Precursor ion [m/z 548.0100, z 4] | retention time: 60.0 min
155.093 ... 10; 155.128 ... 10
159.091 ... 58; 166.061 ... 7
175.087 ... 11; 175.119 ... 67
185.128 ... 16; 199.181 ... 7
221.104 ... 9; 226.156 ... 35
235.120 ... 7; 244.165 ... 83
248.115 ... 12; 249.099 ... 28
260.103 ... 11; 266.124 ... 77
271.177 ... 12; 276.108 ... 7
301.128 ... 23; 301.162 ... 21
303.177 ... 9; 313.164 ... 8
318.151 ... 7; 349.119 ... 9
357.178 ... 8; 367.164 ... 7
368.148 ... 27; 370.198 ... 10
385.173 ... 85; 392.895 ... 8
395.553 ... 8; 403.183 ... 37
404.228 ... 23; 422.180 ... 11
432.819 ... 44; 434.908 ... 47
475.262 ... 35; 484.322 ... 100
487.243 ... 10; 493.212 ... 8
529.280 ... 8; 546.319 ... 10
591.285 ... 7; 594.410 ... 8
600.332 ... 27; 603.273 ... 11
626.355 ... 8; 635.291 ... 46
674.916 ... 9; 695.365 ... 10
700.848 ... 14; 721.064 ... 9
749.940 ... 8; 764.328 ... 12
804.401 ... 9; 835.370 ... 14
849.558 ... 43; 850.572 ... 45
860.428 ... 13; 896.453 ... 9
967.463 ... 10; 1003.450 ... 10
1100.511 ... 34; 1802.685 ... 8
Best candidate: HQHQAWGSRPPAAEC[Carbamidomethyl]ATQR selected as M+1 (moderate, 80%) / HQHQ[Deamidated]AWGSRPPAAEC[Carbamidomethyl]ATQR (very low, 10%)
Either deamidation, or the instrument picked a heavier isotope.
Protein: Phenylalanine--tRNA ligase, mitochondrial (FARS2, O95363) | Residues: 27-45 | Protein's organism: Homo sapiens
Peak assignments for the first candidate:
  385.173 b3-H2O+
  266.124 b2+
  175.119 y1+
  159.091 immonium W
  635.291 y5+
  403.183 b3+
  475.262 y4+
  1100.511 y10+
  249.099 b2-NH3+
  404.228 y3+
  301.162 GSR internal
  835.370 y7+
  764.328 y6+
  248.115 b2-H2O+
  1003.450 y9+
  487.243 WGSR internal
  303.177 y2+
  318.151 y5++

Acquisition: The sample was obtained from Homo sapiens. Sample conditions: material: eutopic endometrial stromal cells; clinical group: control (no endometriosis); method: SILAC spike-in standard, Q Exactive LC-MS/MS. The experiment used HCD for fragmentation.